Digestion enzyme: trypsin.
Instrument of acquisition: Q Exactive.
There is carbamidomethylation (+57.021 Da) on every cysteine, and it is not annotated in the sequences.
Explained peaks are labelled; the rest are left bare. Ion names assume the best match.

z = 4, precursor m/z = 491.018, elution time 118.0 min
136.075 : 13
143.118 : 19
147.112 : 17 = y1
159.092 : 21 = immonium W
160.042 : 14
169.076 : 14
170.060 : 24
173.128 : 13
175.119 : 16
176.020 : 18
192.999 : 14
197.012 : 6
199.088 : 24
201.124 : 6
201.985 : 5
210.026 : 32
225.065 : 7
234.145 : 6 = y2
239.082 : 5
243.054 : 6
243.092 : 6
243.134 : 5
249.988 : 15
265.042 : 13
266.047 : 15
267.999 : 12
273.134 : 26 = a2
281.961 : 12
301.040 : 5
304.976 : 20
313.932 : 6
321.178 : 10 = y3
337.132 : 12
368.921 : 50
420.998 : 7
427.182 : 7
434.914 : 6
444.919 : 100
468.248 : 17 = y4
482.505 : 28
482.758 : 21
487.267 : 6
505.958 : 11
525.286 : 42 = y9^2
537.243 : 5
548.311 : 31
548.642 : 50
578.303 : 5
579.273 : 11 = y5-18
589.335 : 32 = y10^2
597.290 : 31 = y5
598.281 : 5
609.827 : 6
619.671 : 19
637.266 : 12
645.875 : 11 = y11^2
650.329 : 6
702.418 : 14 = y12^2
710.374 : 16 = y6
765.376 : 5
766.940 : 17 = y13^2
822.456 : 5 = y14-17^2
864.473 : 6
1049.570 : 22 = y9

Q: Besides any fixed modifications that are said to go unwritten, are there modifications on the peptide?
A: No.

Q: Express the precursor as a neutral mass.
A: The calculation (m/z − 1.00728) × 4 returns 1960.043 Da.

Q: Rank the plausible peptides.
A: NWQELIKPNKIEFSSK, probability 0.99

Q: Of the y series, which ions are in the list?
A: y1, y2, y3, y4, y5, y6, y9, y10, y11, y12 and y13.

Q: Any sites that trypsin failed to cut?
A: Yes: after K10 (1 in all).

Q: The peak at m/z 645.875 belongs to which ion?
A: m/z 645.875, ion y11^2, the last 11 residues (IKPNKIEFSSK), charge 2+.